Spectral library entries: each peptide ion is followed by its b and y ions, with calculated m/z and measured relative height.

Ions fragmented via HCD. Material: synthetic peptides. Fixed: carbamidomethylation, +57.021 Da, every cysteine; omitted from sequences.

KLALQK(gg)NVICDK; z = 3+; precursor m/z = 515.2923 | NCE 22
147.113 80 y(1)
242.186 60 b(2)
262.140 40 y(2)
313.223 80 b(3)
317.665 50 y(5)(2+)
374.687 40 y(6)(2+)
398.756 150 b(6)(2+)
422.170 290 y(3)
426.307 140 b(4)
455.777 120 b(7)(2+)
495.755 190 y(7)(2+)
505.311 480 b(8)(2+)
535.254 999 y(4)
554.366 160 b(5)
559.785 140 y(8)(2+)
561.853 100 b(9)(2+)
616.327 100 y(9)(2+)
634.323 320 y(5)
641.869 50 b(10)(2+)
651.845 310 y(10)(2+)
699.382 50 b(11)(2+)
708.387 290 y(11)(2+)
748.366 270 y(6)
796.504 60 b(6)
910.547 40 b(7)
990.504 60 y(7)

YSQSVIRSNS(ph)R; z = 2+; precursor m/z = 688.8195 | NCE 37
175.119 999 y(1)
251.103 440 b(2)
466.193 390 b(4)
543.192 220 y(4)
834.447 320 b(7)
1035.522 549 b(9)

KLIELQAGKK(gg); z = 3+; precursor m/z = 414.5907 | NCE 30
195.129 33 y(2)(2+)
242.186 152 b(2)
261.156 250 y(1)
355.270 315 b(3)
389.251 532 y(2)
446.272 348 y(3)
484.313 999 b(4)
517.309 749 y(4)
597.397 749 b(5)
645.368 54 y(5)
725.456 152 b(6)
758.452 54 y(6)
796.493 43 b(7)

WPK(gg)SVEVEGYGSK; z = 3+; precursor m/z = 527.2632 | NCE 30
147.113 200 y(1)
234.145 90 y(2)
284.139 40 b(2)
291.166 270 y(3)
370.185 90 y(7)(2+)
421.214 110 b(6)(2+)
454.230 170 y(4)
511.251 879 y(5)
526.277 50 b(3)
640.294 999 y(6)
648.825 50 y(11)(2+)
697.352 360 y(12)(2+)
712.378 230 b(5)
739.362 609 y(7)
841.420 529 b(6)
868.405 200 y(8)
940.489 130 b(7)
1054.505 40 y(10)

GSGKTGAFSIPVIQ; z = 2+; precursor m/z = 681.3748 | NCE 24
147.076 370 y(1)
260.160 529 y(2)
330.177 20 b(4)
359.229 10 y(3)
431.225 20 b(5)
453.738 20 b(10)(2+)
456.282 999 y(4)
488.246 10 b(6)
502.264 80 b(11)(2+)
551.798 100 b(12)(2+)
559.283 50 b(7)
569.366 40 y(5)
608.340 80 b(13)(2+)
656.398 10 y(6)
706.352 70 b(8)
793.384 40 b(9)
906.468 509 b(10)
1102.589 220 b(12)
1215.673 140 b(13)

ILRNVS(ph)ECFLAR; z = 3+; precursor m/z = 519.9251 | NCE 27
175.119 140 y(1)
180.124 20 y(3)(2+)
227.175 90 b(2)
246.156 320 y(2)
249.163 20 b(4)(2+)
253.658 80 y(4)(2+)
333.673 140 y(5)(2+)
359.240 659 y(3)
383.277 30 b(3)
497.319 80 b(4)
506.309 999 y(4)
596.388 90 b(5)
666.339 490 y(5)
722.842 110 y(11)(2+)
763.386 20 b(6)
892.429 40 b(7)

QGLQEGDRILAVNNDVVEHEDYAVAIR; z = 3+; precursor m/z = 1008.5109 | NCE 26
175.119 400 y(1)
359.240 200 y(3)
537.272 999 y(9)(2+)
601.794 400 y(10)(2+)
651.328 400 y(11)(2+)
692.409 599 y(6)
700.862 599 y(12)(2+)
807.436 599 y(7)
812.408 599 b(15)(2+)
861.942 200 b(16)(2+)
872.418 400 y(15)(2+)
936.479 999 y(8)
997.506 999 b(9)
1073.537 999 y(9)
1110.590 400 b(10)
1148.606 400 y(20)(2+)
1166.562 200 b(21)(2+)
1181.627 200 b(11)
1202.580 999 y(10)
1280.696 400 b(12)
1301.648 799 y(11)